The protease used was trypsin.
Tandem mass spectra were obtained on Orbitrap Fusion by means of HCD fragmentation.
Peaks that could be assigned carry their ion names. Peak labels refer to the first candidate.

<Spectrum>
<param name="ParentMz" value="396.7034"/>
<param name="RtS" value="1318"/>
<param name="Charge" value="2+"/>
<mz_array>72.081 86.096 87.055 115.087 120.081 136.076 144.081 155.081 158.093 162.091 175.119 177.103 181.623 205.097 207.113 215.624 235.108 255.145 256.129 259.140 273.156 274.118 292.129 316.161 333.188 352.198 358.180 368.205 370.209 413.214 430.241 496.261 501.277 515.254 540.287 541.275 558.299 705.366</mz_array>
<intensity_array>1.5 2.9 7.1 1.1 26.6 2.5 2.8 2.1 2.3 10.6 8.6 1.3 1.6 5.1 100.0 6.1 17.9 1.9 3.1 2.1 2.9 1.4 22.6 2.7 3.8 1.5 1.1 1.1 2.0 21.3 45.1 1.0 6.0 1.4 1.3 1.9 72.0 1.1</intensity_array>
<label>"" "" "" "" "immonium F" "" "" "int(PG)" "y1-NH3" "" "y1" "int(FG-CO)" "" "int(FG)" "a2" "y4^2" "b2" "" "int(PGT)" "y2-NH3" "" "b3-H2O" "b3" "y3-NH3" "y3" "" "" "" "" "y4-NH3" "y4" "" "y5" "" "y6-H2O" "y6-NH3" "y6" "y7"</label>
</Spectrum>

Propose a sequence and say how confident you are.
#1 SFGAPGTR (prob. 0.99)

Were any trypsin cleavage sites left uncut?
No missed sites.

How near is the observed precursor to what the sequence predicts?
Calculation gives m/z 396.7036, hence an error of -0.4 ppm.